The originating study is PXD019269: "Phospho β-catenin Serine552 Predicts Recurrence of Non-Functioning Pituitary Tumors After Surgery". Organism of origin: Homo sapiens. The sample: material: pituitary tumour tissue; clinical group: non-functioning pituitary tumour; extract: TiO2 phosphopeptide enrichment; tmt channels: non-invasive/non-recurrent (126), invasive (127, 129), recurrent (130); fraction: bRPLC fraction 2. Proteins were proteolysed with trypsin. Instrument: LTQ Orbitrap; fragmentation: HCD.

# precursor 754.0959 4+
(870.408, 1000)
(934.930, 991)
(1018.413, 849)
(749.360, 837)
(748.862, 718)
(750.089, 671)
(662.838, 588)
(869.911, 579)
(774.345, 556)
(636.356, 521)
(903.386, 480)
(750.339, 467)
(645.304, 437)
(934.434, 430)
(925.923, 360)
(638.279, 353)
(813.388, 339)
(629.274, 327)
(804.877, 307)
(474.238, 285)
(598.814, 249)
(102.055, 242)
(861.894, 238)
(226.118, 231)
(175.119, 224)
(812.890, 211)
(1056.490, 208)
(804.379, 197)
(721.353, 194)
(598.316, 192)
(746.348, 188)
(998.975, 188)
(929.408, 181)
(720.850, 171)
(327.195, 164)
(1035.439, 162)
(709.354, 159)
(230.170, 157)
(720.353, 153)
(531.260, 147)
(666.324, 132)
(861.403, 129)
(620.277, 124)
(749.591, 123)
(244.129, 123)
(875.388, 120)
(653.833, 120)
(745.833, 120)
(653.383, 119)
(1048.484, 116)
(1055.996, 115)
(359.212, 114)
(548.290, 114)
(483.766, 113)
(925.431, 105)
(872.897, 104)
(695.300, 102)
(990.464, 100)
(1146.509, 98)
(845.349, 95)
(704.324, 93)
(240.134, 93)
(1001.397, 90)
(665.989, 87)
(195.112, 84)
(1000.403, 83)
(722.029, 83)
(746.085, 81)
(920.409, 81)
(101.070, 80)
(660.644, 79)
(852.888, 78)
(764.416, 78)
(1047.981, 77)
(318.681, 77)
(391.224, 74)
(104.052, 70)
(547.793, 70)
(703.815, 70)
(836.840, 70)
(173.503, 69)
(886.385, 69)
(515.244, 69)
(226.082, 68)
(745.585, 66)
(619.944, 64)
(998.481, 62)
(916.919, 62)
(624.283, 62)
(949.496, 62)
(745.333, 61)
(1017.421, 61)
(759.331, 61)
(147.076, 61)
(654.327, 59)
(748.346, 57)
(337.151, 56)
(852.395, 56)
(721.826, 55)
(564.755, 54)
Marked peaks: 101.07 immonium Q, 102.06 a1, 175.12 y1, 230.17 intact tag, 318.68 y5-NH3++, 327.20 y5++, 391.22 y6++, 483.77 y8++, 547.79 y9++, 564.76 b8-H2O++, 598.32 y10++, 598.81 y10++ isotope, 629.27 b9-H2O++, 636.36 y5-NH3, 638.28 b9++, 653.38 y5, 653.83 y11-H2O++, 654.33 y11-NH3++, 662.84 y11++, 695.30 b10++, 720.35 y12++, 720.85 y12++ isotope, 721.35 y12++ 2nd isotope, 748.86 y13++, 749.36 y13++ isotope, 749.59 precursor-H2O++++, 759.33 b11++, 764.42 y6-NH3, 804.38 y14-NH3++, 804.88 y14-NH3++ isotope, 812.89 y14++, 813.39 y14++ isotope, 836.84 b13-NH3++, 845.35 b13++, 861.40 y15-NH3++, 869.91 y15++, 870.41 y15++ isotope, 925.43 y16-H2O++, 925.92 y16-NH3++, 934.43 y16++, 949.50 y8-NH3, 1146.51 b8
Top candidate: EDGNEEDK(tmt)ENQGDETQGQQPPQRR, probability 0.99
Modified residues: a TMT 6/10/11-plex tag on K8
Monoisotopic mass: 3012.3608 Da
Precursor error: -2.1 ppm
Bonds covered: 12 of 23
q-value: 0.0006
Neutral mass: 3012.354 Da
Residues the ladder does not order: E1-K8, G17-Q18, P20-R23